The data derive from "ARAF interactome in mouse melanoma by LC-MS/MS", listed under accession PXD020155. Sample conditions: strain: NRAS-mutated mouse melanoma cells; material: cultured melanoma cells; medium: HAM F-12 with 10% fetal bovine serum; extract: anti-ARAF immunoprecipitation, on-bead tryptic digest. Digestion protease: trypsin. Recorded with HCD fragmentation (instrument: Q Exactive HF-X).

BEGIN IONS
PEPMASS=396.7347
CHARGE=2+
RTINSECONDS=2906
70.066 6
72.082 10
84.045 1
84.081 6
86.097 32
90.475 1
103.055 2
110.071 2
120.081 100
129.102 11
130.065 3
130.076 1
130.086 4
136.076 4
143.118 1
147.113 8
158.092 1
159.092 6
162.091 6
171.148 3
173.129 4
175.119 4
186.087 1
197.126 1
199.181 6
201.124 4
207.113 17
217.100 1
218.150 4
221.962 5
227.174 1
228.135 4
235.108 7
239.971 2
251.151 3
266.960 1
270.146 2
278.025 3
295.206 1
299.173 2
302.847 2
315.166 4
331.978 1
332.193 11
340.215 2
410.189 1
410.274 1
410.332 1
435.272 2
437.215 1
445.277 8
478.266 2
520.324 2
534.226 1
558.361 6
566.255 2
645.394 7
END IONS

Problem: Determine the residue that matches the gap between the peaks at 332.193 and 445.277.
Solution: The step is 113.084; leucine or isoleucine (L/I) has residue mass 113.084 and matches it.

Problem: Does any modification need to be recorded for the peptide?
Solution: No, none to report.

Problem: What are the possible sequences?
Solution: FSILNAK
Confidence: confident, 99%

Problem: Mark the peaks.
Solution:
| m/z | ion |
|---|---|
| 84.081 | immonium K-17 |
| 86.097 | immonium L/I |
| 120.081 | immonium F |
| 129.102 | y1-18 |
| 130.086 | y1-17 |
| 147.113 | y1 |
| 158.092 | int(NA-28) |
| 186.087 | int(NA) |
| 199.181 | int(IL-28) |
| 201.124 | y2-17 |
| 207.113 | a2 |
| 217.100 | b2-18 |
| 218.150 | y2 |
| 227.174 | int(IL) |
| 228.135 | int(LN) |
| 235.108 | b2 |
| 299.173 | int(LNA) |
| 315.166 | y3-17 |
| 332.193 | y3 |
| 445.277 | y4 |
| 558.361 | y5 |
| 645.394 | y6 |